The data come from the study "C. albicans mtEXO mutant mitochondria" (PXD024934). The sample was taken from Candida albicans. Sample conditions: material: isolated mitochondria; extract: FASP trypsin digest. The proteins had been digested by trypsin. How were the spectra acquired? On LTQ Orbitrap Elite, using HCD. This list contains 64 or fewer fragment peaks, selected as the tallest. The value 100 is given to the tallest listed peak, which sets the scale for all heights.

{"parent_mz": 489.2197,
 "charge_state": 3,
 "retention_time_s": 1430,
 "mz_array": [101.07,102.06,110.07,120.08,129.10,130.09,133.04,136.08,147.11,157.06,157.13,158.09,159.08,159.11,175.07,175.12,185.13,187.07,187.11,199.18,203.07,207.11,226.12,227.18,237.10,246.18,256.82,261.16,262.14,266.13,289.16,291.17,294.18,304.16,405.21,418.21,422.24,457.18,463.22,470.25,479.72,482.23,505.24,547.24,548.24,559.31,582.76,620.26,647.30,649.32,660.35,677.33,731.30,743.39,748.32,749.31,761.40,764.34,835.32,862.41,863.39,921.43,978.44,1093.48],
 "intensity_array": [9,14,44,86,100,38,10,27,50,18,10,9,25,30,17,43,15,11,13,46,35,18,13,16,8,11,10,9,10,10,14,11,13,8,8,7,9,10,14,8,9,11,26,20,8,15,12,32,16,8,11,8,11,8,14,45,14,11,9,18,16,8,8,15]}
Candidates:
  VSDAN[Deamidated]GC[Carbamidomethyl]TTHQFK: near certain
PTMs: deamidation on N5 and carbamidomethylation on C7; Theoretical neutral mass: 1464.6303 Da; Precursor mass error: +4.7 ppm; Intensity explained: 43%; Cleavages seen: 11 of 12; Protein match: Pom152p (POM152, A0A1D8PG44); Residues whose order the peaks leave open: V1-S2
Assigned peaks: 101.07 -> Imm-Q; 110.07 -> Imm-H; 120.08 -> Imm-F; 129.10 -> y1-H2O; 130.09 -> y1-NH3; 133.04 -> Imm-C(cam); 147.11 -> y1; 159.11 -> a2; 187.11 -> b2; 294.18 -> y2; 405.21 -> y3-NH3; 422.24 -> y3; 547.24 -> y9^2+; 559.31 -> y4; 582.76 -> y10^2+; 660.35 -> y5; 743.39 -> y6-H2O; 761.40 -> y6; 921.43 -> y7; 978.44 -> y8; 1093.48 -> y9